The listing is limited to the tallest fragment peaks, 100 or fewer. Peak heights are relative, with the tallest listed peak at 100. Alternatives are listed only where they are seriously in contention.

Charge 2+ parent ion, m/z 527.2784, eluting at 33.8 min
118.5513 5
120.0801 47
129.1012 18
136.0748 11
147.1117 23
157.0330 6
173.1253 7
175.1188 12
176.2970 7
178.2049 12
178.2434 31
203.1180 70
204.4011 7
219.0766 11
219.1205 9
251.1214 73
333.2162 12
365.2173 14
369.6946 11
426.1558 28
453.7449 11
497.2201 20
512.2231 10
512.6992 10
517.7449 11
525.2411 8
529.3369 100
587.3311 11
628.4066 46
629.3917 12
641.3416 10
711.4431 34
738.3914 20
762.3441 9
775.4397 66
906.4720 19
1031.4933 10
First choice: FMM[Oxidation]VPVSVK (prob. 0.99)
Modified residues: oxidation on M3 | Formula: C48H80N10O12S2 | Calculated mass: 1052.5399 Da | Mass error: +2.3 ppm | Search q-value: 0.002 | Measured neutral mass: 1052.542 Da | Order not shown by the fragments: P5-V6, S7-V8
Fragment assignments: 120.08 Imm-F, 129.10 y(1)-H2O, 147.11 y(1), 251.12 a(2), 333.22 y(3), 426.16 b(3), 453.74 y(8)++, 529.34 y(5), 628.41 y(6), 711.44 y(7)-CH4SO, 775.44 y(7), 906.47 y(8)

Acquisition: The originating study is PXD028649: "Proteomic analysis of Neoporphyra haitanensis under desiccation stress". Species of origin: Pyropia haitanensis. Conditions of this sample: material: thalli; treatment: desiccation to 5% relative water content. The proteins had been digested by trypsin. The instrument was Orbitrap Fusion Lumos, and the fragmentation method was HCD.